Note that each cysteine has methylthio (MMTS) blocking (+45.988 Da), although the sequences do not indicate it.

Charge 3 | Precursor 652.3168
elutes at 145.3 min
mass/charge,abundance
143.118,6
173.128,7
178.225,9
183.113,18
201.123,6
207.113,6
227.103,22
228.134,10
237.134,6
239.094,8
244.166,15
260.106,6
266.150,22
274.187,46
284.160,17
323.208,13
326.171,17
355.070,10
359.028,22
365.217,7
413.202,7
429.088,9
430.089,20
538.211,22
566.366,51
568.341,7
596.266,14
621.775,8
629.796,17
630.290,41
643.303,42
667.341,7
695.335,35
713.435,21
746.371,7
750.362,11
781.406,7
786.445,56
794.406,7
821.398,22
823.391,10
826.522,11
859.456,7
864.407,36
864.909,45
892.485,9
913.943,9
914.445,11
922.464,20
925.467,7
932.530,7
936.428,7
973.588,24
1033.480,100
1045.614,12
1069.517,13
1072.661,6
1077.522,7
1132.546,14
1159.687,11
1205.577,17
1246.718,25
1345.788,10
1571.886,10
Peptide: GAVSELEHVPDAVLCDVR
Estimated probability: 0.99
Competing matches: none found
Modified residues: only the fixed ones; Theoretical neutral mass: 1953.9288 Da; Error: -0.1 ppm; Explained intensity: 34%; Backbone bonds with an ion: 9 of 17; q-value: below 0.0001; Protein: F-box/WD repeat-containing protein 8 (Fbxw8, Q8BIA4); Residues: 200-217; Species: Mus musculus; Observed mass: 1953.929 Da; Stretches of unproven order: G1-A2, S4-H8, V13-L14, C15-D16, V17-R18
Fragment assignments: b3+ (228.134), y2+ (274.187), y4+ (538.211), y6+ (750.362), y7+ (821.398), b8+ (823.391), y15++ (864.407), y15++ isotope (864.909), y16++ (913.943), y16++ isotope (914.445), b9+ (922.464), y8+ (936.428), y9+ (1033.480), y10+ (1132.546), b12+ (1205.577)

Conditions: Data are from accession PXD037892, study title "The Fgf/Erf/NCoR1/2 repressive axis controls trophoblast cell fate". Sample species: Mus musculus. Experimental condition: strain: TSGFP trophoblast stem cell line; material: trophoblast stem cells; genotype: Tbl1x-3xFlag overexpression; treatment: PD0325901; dose: 3 µM; extract: anti-FLAG co-immunoprecipitation of nuclear extract, on-bead digest; method: Orbitrap Fusion Lumos. The digestion used trypsin. Fragmentation method: HCD.